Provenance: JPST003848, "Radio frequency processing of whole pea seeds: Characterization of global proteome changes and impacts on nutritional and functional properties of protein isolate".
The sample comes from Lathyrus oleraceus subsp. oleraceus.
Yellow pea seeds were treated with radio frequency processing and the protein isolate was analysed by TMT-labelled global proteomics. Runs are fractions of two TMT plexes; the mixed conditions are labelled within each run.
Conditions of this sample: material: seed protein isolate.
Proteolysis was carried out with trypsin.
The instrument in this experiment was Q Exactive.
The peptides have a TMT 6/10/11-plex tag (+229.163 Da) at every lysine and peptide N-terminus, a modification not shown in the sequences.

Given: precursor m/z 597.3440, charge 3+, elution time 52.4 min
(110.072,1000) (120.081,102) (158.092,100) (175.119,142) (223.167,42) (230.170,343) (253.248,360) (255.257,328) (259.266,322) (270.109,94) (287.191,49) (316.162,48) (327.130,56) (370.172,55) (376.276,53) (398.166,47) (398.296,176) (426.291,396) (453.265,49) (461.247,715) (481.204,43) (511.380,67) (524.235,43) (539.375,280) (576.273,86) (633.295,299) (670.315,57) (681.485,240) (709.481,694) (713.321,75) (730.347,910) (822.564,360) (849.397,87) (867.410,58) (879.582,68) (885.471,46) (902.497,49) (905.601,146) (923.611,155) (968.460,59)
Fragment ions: 175.119: y1, 461.247: y5, 576.273: y6, 633.295: y7, 730.347: y8, 867.410: y9, 968.460: y10, 426.291: b2, 539.375: b3, 709.481: b5, 822.564: b6, 923.611: b7, 158.092: y1-NH3, 316.162: y3-NH3, 713.321: y8-NH3, 849.397: y9-H2O, 905.601: b7-H2O, 398.296: a2, 511.380: a3, 681.485: a5, 270.109: int. PGD, 327.130: int. PGDG, 398.166: int. PGDGA, 110.072: H immonium, 230.170: cleaved tag
Proposed sequence: PVIGILTHPGDGATGR
Reliability: almost certain
Formula: C76[13C]4H133N22[15N]O23
Source protein: folate gamma-glutamyl hydrolase (KIW84_056597, A0A9D4X0Z7)
Observed mass: 1789.010 Da
Residues whose order the peaks leave open: P1-V2, G4-I5, G12-G15